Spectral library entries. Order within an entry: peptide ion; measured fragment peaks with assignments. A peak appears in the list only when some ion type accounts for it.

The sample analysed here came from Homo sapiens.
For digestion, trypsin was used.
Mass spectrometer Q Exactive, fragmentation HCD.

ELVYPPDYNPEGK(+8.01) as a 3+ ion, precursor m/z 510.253
102.055	56	a1
136.075	999	imm Y
137.116	125	y1-H2O
155.127	55	y1
185.092	28	internal PD-CO
194.138	46	y2-H2O
199.107	71	internal PE-CO
212.104	30	internal NP
212.148	293	y2
213.086	86	internal PD
215.139	233	a2
219.625	51	y4++
225.123	60	b2-H2O
227.102	107	internal PE
233.128	61	internal YP-CO
243.133	257	b2
261.123	42	internal YP
278.113	35	internal YN
284.123	48	internal PEG
310.139	283	internal PPD
323.180	80	y3-H2O
324.190	114	b3-H2O
341.190	54	y3
342.202	174	b3
420.233	47	y4-H2O
438.243	471	y4
464.218	54	y8++
473.206	74	internal YPPD
490.191	27	internal PDYN
505.264	51	b4
512.744	102	y9++
535.257	30	y5-NH3
552.285	86	y5
587.245	80	internal PPDYN
715.346	93	y6
830.376	61	y7
927.427	136	y8
Confidence: near certain, 99%

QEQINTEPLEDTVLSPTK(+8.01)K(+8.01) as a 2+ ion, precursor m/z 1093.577
101.071	460	a1
137.116	359	y1-H2O
155.127	79	y1
183.149	82	internal PL-CO
211.144	82	internal PL
216.098	88	internal NT
230.113	98	a2
238.163	86	internal TK(+8.01)
240.096	142	b2-H2O
241.082	162	b2-NH3
258.108	324	b2
368.158	256	b3-H2O
369.139	926	b3-NH3
386.165	633	b3
422.251	100	internal SPTK(+8.01)
455.215	103	internal PLED
482.228	102	b4-NH3
489.338	620	y4
499.250	88	b4
576.367	415	y5
689.449	142	y6
889.564	142	y8
1084.564	142	parent-H2O++
1343.770	999	y12
Confidence: near certain, 99%